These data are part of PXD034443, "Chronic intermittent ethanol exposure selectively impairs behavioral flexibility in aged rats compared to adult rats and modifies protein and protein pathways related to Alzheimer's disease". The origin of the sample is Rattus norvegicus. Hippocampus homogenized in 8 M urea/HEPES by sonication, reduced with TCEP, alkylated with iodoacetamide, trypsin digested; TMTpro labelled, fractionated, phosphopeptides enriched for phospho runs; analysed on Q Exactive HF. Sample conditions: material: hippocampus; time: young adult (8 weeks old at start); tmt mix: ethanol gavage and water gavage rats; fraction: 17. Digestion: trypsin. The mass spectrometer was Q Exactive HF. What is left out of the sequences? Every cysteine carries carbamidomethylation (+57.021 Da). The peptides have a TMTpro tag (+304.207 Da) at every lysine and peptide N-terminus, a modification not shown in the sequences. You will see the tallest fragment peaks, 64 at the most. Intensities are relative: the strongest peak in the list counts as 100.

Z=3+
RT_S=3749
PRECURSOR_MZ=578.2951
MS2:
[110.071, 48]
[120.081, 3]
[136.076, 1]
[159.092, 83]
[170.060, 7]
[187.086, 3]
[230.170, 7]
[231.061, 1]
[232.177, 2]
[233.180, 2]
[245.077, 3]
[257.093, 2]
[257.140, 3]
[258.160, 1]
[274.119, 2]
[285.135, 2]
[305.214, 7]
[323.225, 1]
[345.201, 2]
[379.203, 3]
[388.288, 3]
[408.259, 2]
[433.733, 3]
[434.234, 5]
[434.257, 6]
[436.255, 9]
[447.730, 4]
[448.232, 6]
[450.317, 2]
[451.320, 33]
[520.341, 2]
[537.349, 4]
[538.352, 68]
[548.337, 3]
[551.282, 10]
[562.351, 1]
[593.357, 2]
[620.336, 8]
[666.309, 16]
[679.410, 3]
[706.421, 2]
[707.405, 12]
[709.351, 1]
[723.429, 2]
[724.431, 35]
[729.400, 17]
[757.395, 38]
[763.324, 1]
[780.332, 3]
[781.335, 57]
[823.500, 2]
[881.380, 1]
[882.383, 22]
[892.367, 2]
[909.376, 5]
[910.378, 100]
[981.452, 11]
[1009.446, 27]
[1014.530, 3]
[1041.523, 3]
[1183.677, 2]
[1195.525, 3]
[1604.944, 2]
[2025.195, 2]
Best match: MDDDEVWSK
Confidence in the match: 99%
Not ruled out: n/a
Elemental formula: C63[13C]14H119N13[15N]4O25S | Calculated monoisotopic mass: 1731.8635 Da | Explained intensity: 70% | Bonds covered: 8 of 8 | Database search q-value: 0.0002 | Residues whose order the peaks leave open: none
Ions assigned:
y1+: 451.320
y2+: 538.352
y3+: 724.431
y4+: 823.500
b1+: 436.255
b2+: 551.282
b3+: 666.309
b4+: 781.335
b5+: 910.378
b6+: 1009.446
b7+: 1195.525
y2-H2O+: 520.341
y3-H2O+: 706.421
y3-NH3+: 707.405
b4-H2O+: 763.324
b5-H2O+: 892.367
a1+: 408.259
a5+: 882.383
a6+: 981.452
int. DD: 231.061
int. DE: 245.077
int. WS: 274.119
immonium W: 159.092
whole tag: 305.214